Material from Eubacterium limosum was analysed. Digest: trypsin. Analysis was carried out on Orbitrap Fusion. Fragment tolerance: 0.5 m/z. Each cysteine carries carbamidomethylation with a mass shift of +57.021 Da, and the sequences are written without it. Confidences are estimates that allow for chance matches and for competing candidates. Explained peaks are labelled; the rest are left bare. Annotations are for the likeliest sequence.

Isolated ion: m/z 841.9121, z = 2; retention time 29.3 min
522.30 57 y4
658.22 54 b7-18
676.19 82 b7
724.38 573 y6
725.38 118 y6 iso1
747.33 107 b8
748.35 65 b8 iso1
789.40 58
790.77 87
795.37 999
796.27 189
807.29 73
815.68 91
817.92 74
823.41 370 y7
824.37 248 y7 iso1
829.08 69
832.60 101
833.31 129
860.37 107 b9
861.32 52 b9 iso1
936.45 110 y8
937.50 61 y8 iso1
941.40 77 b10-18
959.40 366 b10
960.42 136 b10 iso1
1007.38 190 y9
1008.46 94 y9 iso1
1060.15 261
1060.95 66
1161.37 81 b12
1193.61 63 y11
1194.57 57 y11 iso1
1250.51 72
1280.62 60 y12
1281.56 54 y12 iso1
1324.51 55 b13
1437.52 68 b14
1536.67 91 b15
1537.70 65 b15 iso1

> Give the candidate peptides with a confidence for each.
ADDTSGEALVDSYLVK, probability 99%

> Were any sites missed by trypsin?
No, none.

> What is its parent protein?
Aldehyde ferredoxin oxidoreductase (B2M23_16025, A0AAC9W3R8), residues 269 to 284 (not unique: other genes encoding it, 1).

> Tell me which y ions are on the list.
y4, y6, y7, y8, y9, y11 and y12.